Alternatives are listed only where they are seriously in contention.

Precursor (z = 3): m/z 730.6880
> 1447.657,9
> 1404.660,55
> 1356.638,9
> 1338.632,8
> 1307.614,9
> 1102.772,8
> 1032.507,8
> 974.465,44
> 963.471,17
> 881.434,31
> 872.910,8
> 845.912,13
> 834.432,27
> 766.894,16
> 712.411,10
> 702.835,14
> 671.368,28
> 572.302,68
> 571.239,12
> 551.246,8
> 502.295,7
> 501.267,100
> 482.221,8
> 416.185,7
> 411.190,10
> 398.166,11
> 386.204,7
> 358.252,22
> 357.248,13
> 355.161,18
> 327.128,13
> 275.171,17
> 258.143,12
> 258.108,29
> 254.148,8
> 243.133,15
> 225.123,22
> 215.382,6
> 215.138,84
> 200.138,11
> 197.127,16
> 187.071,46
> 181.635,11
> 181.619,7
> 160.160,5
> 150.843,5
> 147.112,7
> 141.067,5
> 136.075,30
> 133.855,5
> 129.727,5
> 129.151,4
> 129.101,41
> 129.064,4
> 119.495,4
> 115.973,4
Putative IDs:
* ELGEASAKPSEQEYVAPEQK (very strong, 99%)
Calculated monoisotopic mass: 2189.0488 Da; Error: -3.0 ppm; Matched intensity: 79%; Measured neutral mass: 2189.042 Da
Peak assignments: 129.101 is y1-H2O+, 136.075 is immonium Y, 147.112 is y1+, 187.071 is internal GE, 200.138 is internal AK, 215.138 is a2+, 225.123 is b2-H2O+, 243.133 is b2+, 258.108 is internal EQ, 258.143 is y2-NH3+, 275.171 is y2+, 355.161 is internal PEQ, 386.204 is y3-H2O+, 411.190 is b4-H2O+, 482.221 is b5-H2O+, 501.267 is y4+, 572.302 is y5+, 671.368 is y6+, 702.835 is y12++, 766.894 is y13++, 834.432 is y7+, 845.912 is y15++, 872.910 is y16-NH3++, 881.434 is y16++, 963.471 is y8+, 974.465 is y18++, 1307.614 is y11+, 1338.632 is b13-H2O+, 1356.638 is b13+, 1404.660 is y12+

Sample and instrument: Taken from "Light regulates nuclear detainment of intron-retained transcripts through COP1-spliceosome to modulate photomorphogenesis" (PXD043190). The sample material stems from Arabidopsis thaliana. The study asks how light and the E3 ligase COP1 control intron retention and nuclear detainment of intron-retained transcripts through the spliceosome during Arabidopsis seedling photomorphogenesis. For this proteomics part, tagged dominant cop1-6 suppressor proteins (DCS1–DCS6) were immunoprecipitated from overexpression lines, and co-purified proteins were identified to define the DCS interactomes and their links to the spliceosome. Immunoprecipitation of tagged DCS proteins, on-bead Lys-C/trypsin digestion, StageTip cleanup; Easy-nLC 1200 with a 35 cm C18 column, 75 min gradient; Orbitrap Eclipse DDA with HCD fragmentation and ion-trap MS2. Recorded for this sample: genotype: DCS3 overexpression (HA tag); treatment: immunoprecipitation bait DCS3 (HA tag). The sample was digested using trypsin. Fragmentation = HCD.